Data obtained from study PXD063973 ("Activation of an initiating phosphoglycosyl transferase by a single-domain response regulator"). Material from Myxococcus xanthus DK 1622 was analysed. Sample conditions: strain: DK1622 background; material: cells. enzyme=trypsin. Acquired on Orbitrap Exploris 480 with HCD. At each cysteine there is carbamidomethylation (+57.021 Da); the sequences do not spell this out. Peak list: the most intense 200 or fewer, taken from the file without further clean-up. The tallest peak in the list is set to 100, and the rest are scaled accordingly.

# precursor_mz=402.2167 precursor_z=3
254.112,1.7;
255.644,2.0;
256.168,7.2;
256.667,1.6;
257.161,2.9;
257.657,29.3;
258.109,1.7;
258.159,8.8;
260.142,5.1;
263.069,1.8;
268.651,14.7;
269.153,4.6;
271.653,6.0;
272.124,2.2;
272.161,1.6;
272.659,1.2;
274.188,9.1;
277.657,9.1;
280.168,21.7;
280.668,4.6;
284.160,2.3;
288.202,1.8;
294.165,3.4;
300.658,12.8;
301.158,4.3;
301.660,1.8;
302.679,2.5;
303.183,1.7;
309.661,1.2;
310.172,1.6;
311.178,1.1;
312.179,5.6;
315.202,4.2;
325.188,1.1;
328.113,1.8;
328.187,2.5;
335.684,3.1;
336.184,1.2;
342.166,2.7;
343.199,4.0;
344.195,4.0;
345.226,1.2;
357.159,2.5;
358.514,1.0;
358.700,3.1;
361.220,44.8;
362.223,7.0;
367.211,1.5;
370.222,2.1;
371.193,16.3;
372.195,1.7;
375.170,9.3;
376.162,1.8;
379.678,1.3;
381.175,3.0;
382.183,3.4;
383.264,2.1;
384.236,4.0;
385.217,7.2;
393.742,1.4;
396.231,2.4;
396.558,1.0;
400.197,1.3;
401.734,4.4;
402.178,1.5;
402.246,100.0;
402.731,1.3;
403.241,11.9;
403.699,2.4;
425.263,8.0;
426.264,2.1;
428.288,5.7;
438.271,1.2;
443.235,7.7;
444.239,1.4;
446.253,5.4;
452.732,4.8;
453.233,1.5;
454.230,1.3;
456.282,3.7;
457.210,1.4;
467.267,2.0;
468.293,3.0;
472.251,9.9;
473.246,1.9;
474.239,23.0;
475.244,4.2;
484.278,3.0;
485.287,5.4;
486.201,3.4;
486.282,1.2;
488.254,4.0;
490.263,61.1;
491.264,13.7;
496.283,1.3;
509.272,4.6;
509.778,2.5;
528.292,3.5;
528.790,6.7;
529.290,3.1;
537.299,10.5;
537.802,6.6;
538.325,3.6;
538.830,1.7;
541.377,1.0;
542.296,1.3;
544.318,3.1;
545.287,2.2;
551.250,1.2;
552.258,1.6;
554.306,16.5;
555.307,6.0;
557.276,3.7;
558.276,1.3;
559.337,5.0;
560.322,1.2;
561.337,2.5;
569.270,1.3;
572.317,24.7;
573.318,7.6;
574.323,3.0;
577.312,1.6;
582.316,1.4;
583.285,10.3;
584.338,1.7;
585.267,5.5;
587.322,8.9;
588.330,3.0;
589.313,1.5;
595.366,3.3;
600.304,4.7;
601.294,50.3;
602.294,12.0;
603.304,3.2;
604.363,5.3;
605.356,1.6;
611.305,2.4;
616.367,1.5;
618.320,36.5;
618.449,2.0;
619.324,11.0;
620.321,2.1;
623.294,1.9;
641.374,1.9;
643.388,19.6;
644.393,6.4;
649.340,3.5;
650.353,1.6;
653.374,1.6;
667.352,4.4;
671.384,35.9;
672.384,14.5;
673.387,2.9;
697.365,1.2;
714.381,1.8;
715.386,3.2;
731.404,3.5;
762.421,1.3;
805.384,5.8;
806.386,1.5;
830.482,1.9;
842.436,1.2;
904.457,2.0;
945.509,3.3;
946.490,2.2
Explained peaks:
m/z 257.161: y2-NH3
m/z 258.109: QE internal
m/z 260.142: b2
m/z 274.188: y2
m/z 294.165: b5++
m/z 300.658: y5-H2O++
m/z 301.158: y5-H2O++ M+1
m/z 301.660: y5-H2O++ M+2
m/z 309.661: y5++
m/z 328.187: DVL internal
m/z 343.199: KDV internal
m/z 344.195: y3-NH3
m/z 357.159: b3-H2O
m/z 361.220: y3
m/z 362.223: y3 M+1
m/z 371.193: LQE internal
m/z 372.195: LQE internal M+1
m/z 375.170: b3
m/z 456.282: KDVL internal
m/z 457.210: b4-NH3
m/z 472.251: y4-H2O
m/z 473.246: y8++
m/z 474.239: b4
m/z 475.244: b4 M+1
m/z 490.263: y4
m/z 491.264: y4 M+1
m/z 528.292: y9-H2O++
m/z 528.790: y9-NH3++
m/z 529.290: y9-NH3++ M+1
m/z 537.299: y9++
m/z 537.802: y9++ M+1
m/z 587.322: b5
m/z 588.330: b5 M+1
m/z 600.304: y5-H2O
m/z 601.294: y5-NH3
m/z 602.294: y5-NH3 M+1
m/z 618.320: y5
m/z 619.324: y5 M+1
m/z 697.365: b6-H2O
m/z 714.381: y6-NH3
m/z 715.386: b6
m/z 731.404: y6
m/z 830.482: y7
m/z 945.509: y8
Proposed peptides:
* MKDVLQESVR (high)
Molecular formula: C50H89N15O17S
Mass error: +0.1 ppm
Bonds covered: 8 of 9
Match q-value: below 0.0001
Protein: Chaperone protein HtpG (htpG, Q1CZI7)
Location: 519-528
Order taken from the database: V9-R10